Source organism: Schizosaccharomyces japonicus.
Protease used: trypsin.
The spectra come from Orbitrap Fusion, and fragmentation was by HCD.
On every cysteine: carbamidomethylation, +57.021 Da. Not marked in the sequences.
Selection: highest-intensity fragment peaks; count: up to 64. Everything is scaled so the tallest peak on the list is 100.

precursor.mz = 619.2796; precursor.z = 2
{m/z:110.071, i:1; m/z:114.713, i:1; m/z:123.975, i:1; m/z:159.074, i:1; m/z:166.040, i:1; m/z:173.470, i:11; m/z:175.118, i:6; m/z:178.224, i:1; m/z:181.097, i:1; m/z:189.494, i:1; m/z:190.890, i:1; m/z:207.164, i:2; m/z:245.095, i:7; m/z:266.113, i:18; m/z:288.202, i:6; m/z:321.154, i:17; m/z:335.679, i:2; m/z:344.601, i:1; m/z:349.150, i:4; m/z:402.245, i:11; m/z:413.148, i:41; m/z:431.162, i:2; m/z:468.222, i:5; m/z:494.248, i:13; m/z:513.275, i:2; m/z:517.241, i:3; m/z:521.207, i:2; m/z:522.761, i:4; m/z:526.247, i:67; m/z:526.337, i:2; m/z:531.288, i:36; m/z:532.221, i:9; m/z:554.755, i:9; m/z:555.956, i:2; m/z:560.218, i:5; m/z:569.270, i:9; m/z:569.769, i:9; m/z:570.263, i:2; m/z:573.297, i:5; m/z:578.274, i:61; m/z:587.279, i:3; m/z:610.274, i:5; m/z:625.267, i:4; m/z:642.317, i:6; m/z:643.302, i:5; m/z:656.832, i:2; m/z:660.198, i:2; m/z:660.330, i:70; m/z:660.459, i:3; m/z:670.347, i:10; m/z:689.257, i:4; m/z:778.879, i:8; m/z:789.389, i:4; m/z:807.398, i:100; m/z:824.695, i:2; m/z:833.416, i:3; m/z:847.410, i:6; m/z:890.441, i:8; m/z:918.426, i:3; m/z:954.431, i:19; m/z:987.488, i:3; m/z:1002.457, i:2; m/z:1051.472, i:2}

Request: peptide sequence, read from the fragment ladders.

Precursor m/z 619.2796, charge 2+, neutral mass 1236.545 Da.

y series (read from the C-terminus; start 19.018, water plus a proton):
y1 175.118: +156.100 = R
y2 288.202: +113.084 = L/I
y3 402.245: +114.043 = N
y4 531.288: +129.043 = E
y5 660.330: +129.042 = E
y6 807.398: +147.068 = F
y7 954.431: +147.033 = M(+15.99)
y8 1051.472: +97.041 = P
MH+ - last y ion: 186.08 = perhaps W, or A + D, or E + G (order unknown)

Combined: <186.08>PM[Oxidation]FEENLR. These steps give only the mass of each gap. I and L are not distinguished.

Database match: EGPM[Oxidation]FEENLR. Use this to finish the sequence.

186.08: EG, 186.064 by calculation
Peptide mass: 1236.544 Da (calculated).

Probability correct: 99%
Peaks accounted for:
y1 175.118
y2 288.202
y3 402.245
y4 531.288
y5 660.330
y6 807.398
y7 954.431
y8 1051.472
y8 2+ 526.247
y9 2+ 554.755
b4 431.162
y4-H2O 513.275
y5-H2O 642.317
y5-NH3 643.302
y6-H2O 789.389
y8-CH4SO 987.488
y8-CH4SO 2+ 494.248
y8-H2O 2+ 517.241
y9-CH4SO 2+ 522.761
b3-H2O 266.113
b4-H2O 413.148
b5-H2O 560.218
b6-H2O 689.257
a2 159.074
parent-CH4SO 2+ 587.279
parent-H2O 2+ 610.274
int PM[Oxidation] 245.095
int PM[Oxidation]FE 521.207